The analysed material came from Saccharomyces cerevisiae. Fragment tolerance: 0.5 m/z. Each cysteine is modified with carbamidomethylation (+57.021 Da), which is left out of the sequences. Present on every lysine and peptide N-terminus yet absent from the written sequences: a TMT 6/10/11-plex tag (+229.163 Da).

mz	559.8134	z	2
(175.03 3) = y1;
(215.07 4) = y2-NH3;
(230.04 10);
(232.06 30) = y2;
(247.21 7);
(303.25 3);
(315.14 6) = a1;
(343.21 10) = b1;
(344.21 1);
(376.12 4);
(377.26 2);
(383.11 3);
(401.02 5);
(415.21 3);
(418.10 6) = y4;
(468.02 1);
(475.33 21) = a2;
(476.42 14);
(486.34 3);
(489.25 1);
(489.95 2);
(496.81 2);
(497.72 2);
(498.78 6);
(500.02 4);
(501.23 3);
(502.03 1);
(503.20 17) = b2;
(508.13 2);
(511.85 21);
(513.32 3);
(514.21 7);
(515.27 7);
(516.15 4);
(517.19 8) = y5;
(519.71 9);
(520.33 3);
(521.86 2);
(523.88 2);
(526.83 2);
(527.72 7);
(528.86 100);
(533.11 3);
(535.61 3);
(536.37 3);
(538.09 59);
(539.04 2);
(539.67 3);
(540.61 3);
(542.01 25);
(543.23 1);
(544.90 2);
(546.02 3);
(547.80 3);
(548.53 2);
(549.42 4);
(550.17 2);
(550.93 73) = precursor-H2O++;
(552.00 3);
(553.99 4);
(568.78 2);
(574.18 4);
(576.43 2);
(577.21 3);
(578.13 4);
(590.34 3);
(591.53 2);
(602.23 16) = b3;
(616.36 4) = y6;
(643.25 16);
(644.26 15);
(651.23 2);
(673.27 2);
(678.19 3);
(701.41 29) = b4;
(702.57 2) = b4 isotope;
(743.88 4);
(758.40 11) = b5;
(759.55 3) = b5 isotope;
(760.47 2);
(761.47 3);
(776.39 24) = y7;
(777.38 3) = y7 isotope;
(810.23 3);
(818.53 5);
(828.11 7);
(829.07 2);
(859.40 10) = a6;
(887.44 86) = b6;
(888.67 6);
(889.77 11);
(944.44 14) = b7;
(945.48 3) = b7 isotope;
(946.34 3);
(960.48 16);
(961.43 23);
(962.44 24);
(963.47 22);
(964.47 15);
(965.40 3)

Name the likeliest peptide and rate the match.
1. LCVVGEGR - 0.99

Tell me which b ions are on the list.
b1, b2, b3, b4, b5, b6 and b7.

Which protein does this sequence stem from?
Actin-interacting protein 1 (AIP1, P46680), residues 131 to 138.